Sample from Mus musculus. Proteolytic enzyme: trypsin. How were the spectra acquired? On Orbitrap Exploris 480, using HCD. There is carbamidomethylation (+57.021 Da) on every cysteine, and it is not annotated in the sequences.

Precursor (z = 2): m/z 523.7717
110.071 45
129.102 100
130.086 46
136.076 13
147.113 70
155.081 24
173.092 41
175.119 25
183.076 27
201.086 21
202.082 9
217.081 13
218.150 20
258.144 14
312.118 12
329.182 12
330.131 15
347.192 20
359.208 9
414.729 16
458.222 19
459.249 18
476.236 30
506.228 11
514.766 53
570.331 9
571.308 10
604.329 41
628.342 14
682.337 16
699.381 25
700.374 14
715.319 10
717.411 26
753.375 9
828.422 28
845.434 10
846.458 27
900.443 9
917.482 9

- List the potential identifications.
  EAELKEAEK, probability 0.99

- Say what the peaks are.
  y1 (147.113); y3 (347.192); y4 (476.236); y5 (604.329); y6 (717.411); y6(2+) (359.208); y7 (846.458); y8 (917.482); y8(2+) (459.249); b2 (201.086); b3 (330.131); b5 (571.308); b8 (900.443); y1-H2O (129.102); y1-NH3 (130.086); y2-H2O (258.144); y3-H2O (329.182); y4-H2O (458.222); y6-NH3 (700.374); y7-H2O(2+) (414.729); b2-H2O (183.076); b3-H2O (312.118); b6-H2O (682.337); b7-H2O (753.375); a2 (173.092); p-H2O(2+) (514.766)

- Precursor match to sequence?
  Theoretical m/z = 523.7719, thus error = -0.3 ppm.

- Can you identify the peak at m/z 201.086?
  Assignment for m/z 201.086: b2, i.e. the first 2 residues (EA), charge 1+.

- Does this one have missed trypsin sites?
  Missed after K5; count 1.

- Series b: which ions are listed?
  b2, b3, b5 and b8.